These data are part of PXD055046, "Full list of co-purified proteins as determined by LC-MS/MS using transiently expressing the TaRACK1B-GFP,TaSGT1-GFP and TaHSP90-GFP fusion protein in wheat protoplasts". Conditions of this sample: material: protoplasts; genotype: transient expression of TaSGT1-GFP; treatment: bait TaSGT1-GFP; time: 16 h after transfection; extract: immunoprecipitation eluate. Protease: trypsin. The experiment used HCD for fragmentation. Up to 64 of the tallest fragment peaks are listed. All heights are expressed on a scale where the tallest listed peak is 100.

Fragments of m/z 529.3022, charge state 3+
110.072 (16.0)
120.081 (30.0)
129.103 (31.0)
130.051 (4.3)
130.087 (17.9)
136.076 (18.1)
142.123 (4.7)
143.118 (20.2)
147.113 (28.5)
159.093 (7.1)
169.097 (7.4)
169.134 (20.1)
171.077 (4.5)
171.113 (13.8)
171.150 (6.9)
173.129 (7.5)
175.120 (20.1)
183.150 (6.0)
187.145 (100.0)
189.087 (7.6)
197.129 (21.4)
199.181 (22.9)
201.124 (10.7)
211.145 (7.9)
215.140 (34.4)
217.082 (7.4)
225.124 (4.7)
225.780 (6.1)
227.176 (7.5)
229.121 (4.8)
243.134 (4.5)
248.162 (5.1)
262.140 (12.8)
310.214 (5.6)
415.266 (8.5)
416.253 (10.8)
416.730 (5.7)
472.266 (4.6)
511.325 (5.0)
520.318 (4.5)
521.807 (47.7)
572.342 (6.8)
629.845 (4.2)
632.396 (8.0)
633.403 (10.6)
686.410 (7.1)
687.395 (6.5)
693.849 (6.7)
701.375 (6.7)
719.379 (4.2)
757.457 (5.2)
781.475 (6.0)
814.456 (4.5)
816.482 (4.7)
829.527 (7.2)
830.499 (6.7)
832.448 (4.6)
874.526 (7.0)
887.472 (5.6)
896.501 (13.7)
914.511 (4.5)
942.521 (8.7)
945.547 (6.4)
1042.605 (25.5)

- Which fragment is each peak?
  [(147.11, "y1 +K"), (262.14, "y2 +D"), (945.55, "y8"), (1042.61, "y9 +P"), (521.81, "y9++"), (629.85, "y11++ +TD"), (215.14, "b2 +TL"), (129.10, "y1-H2O"), (130.09, "y1-NH3"), (197.13, "b2-H2O"), (310.21, "b3-H2O"), (187.15, "a2"), (169.10, "int. PA"), (183.15, "int. PL-CO"), (189.09, "int. TD-CO"), (199.18, "int. LL-CO"), (211.15, "int. PL"), (217.08, "int. TD"), (227.18, "int. LL"), (472.27, "int. PAFR"), (120.08, "F immonium")]

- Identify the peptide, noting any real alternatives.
  TLLTDPAFRPLVDK (confidence 99%)

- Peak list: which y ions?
  y1, y2, y8, y9 and y11.